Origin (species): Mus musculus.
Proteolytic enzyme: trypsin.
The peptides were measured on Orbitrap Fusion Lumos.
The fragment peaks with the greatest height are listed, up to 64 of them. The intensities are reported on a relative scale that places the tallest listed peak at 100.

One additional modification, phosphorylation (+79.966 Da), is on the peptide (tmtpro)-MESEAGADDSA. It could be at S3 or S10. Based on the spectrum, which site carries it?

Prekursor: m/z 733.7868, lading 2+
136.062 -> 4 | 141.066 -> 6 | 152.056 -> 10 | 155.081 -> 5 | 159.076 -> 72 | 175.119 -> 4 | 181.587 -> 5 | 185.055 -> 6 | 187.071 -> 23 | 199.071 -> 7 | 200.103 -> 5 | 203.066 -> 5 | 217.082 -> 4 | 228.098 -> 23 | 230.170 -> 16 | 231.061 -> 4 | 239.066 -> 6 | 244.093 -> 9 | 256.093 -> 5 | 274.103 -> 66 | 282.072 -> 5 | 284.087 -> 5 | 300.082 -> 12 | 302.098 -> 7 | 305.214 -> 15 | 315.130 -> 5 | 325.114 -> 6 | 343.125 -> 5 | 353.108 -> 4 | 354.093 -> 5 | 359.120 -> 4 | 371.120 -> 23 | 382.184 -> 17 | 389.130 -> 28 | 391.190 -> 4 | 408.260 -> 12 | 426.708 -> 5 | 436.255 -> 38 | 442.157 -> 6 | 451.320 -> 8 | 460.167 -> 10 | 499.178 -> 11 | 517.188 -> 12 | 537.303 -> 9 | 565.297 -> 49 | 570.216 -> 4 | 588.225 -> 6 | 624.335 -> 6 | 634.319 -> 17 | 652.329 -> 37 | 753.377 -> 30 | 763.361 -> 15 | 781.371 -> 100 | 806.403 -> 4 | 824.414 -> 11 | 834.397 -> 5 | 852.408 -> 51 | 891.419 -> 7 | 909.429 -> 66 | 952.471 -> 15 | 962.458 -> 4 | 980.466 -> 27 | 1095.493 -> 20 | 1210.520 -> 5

On the basis of b4 at 781.371, b5 at 852.408 and b6 at 909.429, the site that fits is S10, not S3. Assigned site S10: (tmtpro)-MESEAGADDS(ph)A.

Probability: 99%
Ions assigned: y2-98 (159.076); int AD (187.071); int ES-18 (199.071); int AGA (200.103); int DD-28 (203.066); int ES (217.082); int DD (231.061); int GAD (244.093); y3-98 (274.103); int ADD (302.098); whole tag (305.214); int AGAD (315.130); int GADD (359.120); y4-98 (389.130); a1 (408.260); b1 (436.255); y5-98 (460.167); y6-98 (517.188); a2 (537.303); b2 (565.297); y7-98 (588.225); a3 (624.335); b3-18 (634.319); b3 (652.329); a4 (753.377); b4-18 (763.361); b4 (781.371); a5 (824.414); b5-18 (834.397); b5 (852.408); b6-18 (891.419); b6 (909.429); a7 (952.471); b7-18 (962.458); b7 (980.466); b8 (1095.493); b9 (1210.520)